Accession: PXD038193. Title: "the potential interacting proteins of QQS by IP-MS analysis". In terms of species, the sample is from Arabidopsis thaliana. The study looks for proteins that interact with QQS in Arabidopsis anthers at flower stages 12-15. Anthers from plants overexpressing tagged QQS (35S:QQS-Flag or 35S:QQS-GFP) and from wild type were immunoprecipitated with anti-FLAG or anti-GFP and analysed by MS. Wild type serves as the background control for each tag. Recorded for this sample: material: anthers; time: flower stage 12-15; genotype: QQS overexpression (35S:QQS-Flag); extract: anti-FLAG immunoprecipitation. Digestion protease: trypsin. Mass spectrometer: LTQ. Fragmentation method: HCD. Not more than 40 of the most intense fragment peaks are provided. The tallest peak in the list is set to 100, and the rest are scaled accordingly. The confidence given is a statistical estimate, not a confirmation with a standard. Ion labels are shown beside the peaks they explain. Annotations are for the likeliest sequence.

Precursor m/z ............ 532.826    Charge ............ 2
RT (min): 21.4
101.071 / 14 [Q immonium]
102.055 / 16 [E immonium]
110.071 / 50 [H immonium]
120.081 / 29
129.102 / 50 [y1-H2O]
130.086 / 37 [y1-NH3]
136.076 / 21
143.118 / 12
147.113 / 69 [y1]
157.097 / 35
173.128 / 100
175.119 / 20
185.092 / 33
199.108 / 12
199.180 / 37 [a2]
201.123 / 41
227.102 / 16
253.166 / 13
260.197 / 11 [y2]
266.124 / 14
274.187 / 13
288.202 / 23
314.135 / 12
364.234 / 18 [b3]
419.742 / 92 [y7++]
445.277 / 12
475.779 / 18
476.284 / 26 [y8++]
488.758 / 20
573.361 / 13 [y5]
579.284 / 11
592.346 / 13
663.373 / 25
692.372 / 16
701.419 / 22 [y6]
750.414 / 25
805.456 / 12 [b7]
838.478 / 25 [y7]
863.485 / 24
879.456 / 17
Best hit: ILHQIEALK
Conf.: very strong, 99%
Lower-ranked matches: nothing close
PTMs: none
Molecular formula: C49H85N13O13
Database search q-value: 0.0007
Precursor neutral mass: 1063.637 Da
Cleavage: one end was not made by the enzyme
Residues the ladder does not order: I5-A7